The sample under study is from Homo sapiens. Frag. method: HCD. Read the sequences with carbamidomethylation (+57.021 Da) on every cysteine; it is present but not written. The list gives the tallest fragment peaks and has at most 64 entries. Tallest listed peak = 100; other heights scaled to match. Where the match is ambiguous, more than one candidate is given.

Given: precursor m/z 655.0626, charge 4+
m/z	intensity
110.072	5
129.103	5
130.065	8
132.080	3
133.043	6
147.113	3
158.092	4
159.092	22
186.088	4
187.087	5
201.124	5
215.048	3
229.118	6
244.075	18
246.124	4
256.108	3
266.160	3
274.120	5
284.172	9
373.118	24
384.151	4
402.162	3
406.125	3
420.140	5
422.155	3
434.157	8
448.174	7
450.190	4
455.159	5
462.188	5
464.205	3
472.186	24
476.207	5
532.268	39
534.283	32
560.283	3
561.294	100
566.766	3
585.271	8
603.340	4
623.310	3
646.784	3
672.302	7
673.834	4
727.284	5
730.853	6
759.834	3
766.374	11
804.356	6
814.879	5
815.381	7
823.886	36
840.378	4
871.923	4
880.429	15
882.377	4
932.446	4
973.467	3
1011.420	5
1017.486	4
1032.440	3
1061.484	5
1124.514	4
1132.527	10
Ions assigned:
147.113  y(1)+ +K
804.356  y(7)+
932.446  y(8)+ +K
1061.484  y(9)+ +E
1132.527  y(10)+ +A
566.766  y(10)++
823.886  y(15)++
880.429  y(16)++ +L
129.103  y(1)-H2O+
814.879  y(15)-H2O++
815.381  y(15)-NH3++
871.923  y(16)-NH3++
840.378  b(7)-H2O+
133.043  Imm-C(cam)
Match: [Acetyl]-FGEQEKPLEVTGQAEKEAACEPK [probable]
Mods: acetylation on the N-terminus | Chemical formula: C112H177N29O41S | Calculated monoisotopic mass: 2616.2377 Da | Mass error: -6.3 ppm | Bond coverage: 7 of 22 | From protein: Protein unc-13 homolog B (UNC13B, O14795) | Order taken from the database: F1-P7, E9-Q13, E17-P22